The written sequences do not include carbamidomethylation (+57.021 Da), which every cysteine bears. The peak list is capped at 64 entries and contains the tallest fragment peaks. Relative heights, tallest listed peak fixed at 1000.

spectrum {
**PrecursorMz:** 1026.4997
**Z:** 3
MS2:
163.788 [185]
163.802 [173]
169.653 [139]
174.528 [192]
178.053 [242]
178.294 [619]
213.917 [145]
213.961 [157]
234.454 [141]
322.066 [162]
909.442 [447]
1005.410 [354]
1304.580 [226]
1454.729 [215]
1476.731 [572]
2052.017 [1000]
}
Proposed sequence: AAAASESHLAPLVEEPSISLVNCSGDNNPK (low)
Neutral mass: 3076.477 Da
Peaks accounted for: 1005.410 is y9 | 1304.580 is y12 | 909.442 is b10 | 1476.731 is b15

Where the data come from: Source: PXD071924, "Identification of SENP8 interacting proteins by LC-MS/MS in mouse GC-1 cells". This one is from Mus musculus. Experimental condition: strain: GC-1 spermatogonial cell line; material: cell lysate; extract: anti-Flag immunoprecipitation, in-gel digest. Proteolytic enzyme: trypsin. For these measurements the instrument was Orbitrap Fusion Lumos. Peaks come from MaxQuant's processed lists, in which most multiply charged fragments are given as 1+.